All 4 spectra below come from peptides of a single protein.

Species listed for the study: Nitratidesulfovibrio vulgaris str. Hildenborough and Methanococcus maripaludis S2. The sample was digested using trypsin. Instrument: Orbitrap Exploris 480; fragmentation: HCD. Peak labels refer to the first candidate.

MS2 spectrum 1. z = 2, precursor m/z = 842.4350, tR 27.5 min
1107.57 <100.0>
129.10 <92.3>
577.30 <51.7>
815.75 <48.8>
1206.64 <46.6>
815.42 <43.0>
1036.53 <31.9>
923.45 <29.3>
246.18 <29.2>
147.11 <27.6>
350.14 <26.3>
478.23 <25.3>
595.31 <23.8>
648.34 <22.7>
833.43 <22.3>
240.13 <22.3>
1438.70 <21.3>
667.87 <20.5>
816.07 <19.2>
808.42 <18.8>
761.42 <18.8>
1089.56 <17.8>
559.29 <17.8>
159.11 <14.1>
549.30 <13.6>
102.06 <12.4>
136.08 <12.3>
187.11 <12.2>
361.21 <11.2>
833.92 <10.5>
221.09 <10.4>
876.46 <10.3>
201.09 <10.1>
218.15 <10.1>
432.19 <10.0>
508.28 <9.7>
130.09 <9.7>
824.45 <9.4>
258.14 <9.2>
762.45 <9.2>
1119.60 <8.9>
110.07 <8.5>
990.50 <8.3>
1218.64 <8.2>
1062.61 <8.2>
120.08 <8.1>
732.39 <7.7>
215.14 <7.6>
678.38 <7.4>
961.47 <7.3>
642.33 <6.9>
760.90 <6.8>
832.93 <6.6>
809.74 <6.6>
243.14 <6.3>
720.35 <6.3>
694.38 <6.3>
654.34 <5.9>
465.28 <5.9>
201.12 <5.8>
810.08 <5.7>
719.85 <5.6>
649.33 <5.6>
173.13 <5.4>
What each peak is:
- 147.11: y1
- 246.18: y2
- 361.21: y3
- 508.28: y4
- 595.31: y5
- 694.38: y6
- 808.42: y7
- 923.45: y8
- 1036.53: y9
- 1107.57: y10
- 1206.64: y11
- 667.87: y12^2
- 732.39: y13^2
- 760.90: y14^2
- 221.09: b2
- 350.14: b3
- 478.23: b4
- 577.30: b5
- 648.34: b6
- 761.42: b7
- 876.46: b8
- 990.50: b9
- 1089.56: b10
- 1438.70: b13
- 719.85: b13^2
- 129.10: y1-18
- 130.09: y1-17
- 559.29: b5-18
- 549.30: a5
- 833.43: parent-18^2
- 833.92: parent-17^2
- 159.11: internal-VS-28
- 187.11: internal-VS
- 240.13: internal-EK-18
- 258.14: internal-EK
- 102.06: immonium E
- 120.08: immonium F
- 136.08: immonium Y
- 720.35: b13^2 isotope
Top hit: YGEKVALDNVSFDVK
Estimated confidence: very strong

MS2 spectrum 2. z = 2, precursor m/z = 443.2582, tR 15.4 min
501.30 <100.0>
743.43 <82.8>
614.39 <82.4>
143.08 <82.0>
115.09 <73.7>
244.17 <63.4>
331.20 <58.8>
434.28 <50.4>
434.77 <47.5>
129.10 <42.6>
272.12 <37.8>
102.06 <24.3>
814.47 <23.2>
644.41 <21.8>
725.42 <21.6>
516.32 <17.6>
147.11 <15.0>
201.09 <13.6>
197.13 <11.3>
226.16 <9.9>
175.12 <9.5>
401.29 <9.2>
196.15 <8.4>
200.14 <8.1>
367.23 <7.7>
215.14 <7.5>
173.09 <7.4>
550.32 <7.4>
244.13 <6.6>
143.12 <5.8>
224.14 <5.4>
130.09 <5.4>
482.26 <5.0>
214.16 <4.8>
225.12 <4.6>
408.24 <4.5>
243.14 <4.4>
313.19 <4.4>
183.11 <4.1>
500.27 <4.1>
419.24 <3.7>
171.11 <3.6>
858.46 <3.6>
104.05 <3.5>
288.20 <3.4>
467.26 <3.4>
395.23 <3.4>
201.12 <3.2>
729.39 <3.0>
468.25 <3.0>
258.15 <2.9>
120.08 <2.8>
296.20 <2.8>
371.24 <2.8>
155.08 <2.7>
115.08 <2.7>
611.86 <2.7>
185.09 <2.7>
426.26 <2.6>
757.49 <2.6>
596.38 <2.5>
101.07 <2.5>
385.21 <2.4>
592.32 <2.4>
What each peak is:
- 147.11: y1
- 244.17: y2
- 331.20: y3
- 501.30: y5
- 614.39: y6
- 743.43: y7
- 814.47: y8
- 143.08: b2
- 272.12: b3
- 385.21: b4
- 129.10: y1-18
- 130.09: y1-17
- 226.16: y2-18
- 313.19: y3-18
- 596.38: y6-18
- 725.42: y7-18
- 115.09: a2
- 244.13: a3
- 143.12: internal-LG-28
- 171.11: internal-LG
- 173.09: internal-AE-28
- 183.11: internal-IS-18
- 185.09: internal-SP
- 201.09: internal-AE
- 201.12: internal-IS
- 215.14: internal-EL-28
- 225.12: internal-EL-18
- 243.14: internal-EL
- 258.15: internal-GIS
- 102.06: immonium E
Top hit: AAELGISPK
Estimated confidence: very strong

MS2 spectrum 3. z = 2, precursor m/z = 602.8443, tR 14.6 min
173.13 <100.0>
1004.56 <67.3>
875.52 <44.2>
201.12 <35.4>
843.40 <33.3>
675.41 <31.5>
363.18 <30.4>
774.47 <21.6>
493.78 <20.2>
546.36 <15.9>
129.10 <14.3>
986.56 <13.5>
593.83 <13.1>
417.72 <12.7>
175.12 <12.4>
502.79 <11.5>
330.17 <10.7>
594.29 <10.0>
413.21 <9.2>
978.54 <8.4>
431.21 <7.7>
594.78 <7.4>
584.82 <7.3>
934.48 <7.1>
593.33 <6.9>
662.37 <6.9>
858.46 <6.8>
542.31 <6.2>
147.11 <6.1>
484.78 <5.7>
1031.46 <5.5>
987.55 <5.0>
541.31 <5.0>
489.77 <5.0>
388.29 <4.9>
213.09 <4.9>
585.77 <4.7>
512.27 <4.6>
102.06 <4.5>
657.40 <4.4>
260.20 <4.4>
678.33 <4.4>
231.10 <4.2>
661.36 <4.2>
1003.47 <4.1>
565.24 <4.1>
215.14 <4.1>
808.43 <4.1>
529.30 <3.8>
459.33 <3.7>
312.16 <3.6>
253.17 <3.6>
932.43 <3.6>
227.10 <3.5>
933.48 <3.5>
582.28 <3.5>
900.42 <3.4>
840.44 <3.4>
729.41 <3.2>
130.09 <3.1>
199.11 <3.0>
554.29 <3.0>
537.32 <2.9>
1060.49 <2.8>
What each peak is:
- 147.11: y1
- 260.20: y2
- 388.29: y3
- 459.33: y4
- 546.36: y5
- 675.41: y6
- 774.47: y7
- 875.52: y8
- 1004.56: y9
- 502.79: y9^2
- 201.12: b2
- 330.17: b3
- 431.21: b4
- 129.10: y1-18
- 130.09: y1-17
- 657.40: y6-18
- 986.56: y9-18
- 493.78: y9-18^2
- 312.16: b3-18
- 413.21: b4-18
- 512.27: b5-18
- 173.13: a2
- 593.83: parent-18^2
- 213.09: internal-ET-18
- 231.10: internal-ET
- 102.06: immonium E
Top hit: SIETVESAKLK
Estimated confidence: very strong

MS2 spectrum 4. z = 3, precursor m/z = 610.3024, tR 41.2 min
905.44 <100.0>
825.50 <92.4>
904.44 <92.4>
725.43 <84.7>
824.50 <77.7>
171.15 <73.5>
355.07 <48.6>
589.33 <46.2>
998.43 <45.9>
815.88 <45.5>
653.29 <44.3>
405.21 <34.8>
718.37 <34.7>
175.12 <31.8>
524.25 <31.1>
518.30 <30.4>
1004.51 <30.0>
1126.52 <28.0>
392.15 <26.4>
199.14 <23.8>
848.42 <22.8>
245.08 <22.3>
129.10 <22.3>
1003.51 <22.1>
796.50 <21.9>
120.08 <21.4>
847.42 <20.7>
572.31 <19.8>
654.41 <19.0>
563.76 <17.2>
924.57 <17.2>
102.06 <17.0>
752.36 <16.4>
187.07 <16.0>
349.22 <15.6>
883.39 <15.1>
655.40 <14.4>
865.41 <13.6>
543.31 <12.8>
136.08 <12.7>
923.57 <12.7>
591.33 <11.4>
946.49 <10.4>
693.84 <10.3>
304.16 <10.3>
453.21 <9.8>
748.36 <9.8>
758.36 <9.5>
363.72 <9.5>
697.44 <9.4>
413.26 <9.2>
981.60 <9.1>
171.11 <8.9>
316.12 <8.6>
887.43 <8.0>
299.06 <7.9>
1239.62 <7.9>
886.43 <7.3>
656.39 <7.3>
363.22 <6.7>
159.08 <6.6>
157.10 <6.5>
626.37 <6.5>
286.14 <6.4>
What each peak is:
- 175.12: y1
- 453.21: y3
- 524.25: y4
- 653.29: y5
- 752.36: y6
- 883.39: y7
- 998.43: y8
- 1126.52: y9
- 563.76: y9^2
- 1239.62: y10
- 693.84: y11^2
- 758.36: y12^2
- 815.88: y13^2
- 865.41: y14^2
- 199.14: b2
- 946.49: b8
- 171.15: a2
- 392.15: internal-DEF
- 102.06: immonium E
- 120.08: immonium F
- 136.08: immonium Y
Top hit: VVDEFLKDMVEAYDR
Estimated confidence: very strong
Apparently also in the isolation window: GLRDLVAVVGEEALTER/3 at m/z 609.67, with b2 171.11, y2 304.16, y3 405.21, y4 518.30, y5 589.33, y6 718.37, b7 725.43, b8 824.50, y7 847.42, y8 904.44, b9 923.57, y9 1003.51

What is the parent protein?
ATP/GTP-binding site motif A (P-loop):ABC transporter:AAA ATPase (MMP1630, Q6LWS6, Methanococcus maripaludis).

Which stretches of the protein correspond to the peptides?
YGEKVALDNVSFDVK (12-26), VVDEFLKDMVEAYDR (231-245), SIETVESAKLK (364-374), AAELGISPK (375-383).

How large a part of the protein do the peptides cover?
A total of 50 of 549 residues (9%).